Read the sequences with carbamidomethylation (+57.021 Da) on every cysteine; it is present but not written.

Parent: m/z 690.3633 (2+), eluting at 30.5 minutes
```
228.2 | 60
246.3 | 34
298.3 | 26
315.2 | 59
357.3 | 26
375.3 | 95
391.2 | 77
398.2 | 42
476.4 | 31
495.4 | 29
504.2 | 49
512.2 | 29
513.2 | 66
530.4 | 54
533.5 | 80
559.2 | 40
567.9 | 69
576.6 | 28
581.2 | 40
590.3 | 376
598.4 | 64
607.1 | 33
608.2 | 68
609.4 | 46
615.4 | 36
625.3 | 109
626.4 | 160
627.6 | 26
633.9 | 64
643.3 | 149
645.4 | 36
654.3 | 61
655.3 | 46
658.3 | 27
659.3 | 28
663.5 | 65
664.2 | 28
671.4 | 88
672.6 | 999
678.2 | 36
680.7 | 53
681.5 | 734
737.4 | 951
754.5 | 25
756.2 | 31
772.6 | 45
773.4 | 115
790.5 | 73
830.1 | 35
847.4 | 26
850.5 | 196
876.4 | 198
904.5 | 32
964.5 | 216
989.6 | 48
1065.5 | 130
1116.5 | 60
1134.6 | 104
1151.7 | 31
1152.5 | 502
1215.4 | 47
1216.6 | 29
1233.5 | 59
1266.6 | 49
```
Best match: INSTNIFGGTEVK (near certain)
Modified residues: none | Formula: C60H98N16O21 | Monoisotopic mass: 1378.7092 Da | Share of listed intensity explained: 65% | Specificity: one end was not made by the enzyme | Order not shown by the fragments: V12-K13
Annotated peaks: y2 at 246.3 | y3 at 375.3 | y4 at 476.4 | y6 at 590.3 | y7 at 737.4 | y8 at 850.5 | y9 at 964.5 | y10 at 1065.5 | y11 at 1152.5 | y12 at 1266.6 | y12^2+ at 633.9 | b3 at 315.2 | b5 at 530.4 | b6 at 643.3 | b7 at 790.5 | b8 at 847.4 | b9 at 904.5 | b11 at 1134.6 | b3-NH3 at 298.3 | b4-H2O at 398.2 | b5-H2O at 512.2 | b5-NH3 at 513.2 | b6-H2O at 625.3 | b6-NH3 at 626.4 | b7-NH3 at 773.4 | b11-H2O at 1116.5 | b12-NH3 at 1216.6 | a6 at 615.4 | a9 at 876.4 | precursor-H2O^2+ at 681.5

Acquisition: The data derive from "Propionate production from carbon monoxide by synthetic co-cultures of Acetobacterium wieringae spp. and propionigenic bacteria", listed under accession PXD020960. Species in the dataset: Acetobacterium wieringae and Anaerotignum neopropionicum DSM 3847. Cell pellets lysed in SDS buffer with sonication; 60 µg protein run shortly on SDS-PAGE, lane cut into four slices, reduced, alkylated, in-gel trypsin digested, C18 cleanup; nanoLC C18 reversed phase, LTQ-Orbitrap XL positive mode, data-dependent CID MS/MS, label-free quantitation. Sample details: strain: Acetobacterium wieringae strain JM + Anaerotignum neopropionicum DSM 3847; material: cell pellet; treatment: carbon monoxide with 20 mM acetate; medium: basal medium with 1 mM formate, 0.1 g/L yeast extract, 20 mM acetate, CO/N2/CO2 (50:30:20) headspace; time: day 15; extract: SDS lysate, in-gel trypsin digest; fraction: gel slice 3. The digest was prepared with trypsin. Fragmentation | CID. The fragment scans are low resolution (about ±0.5 m/z).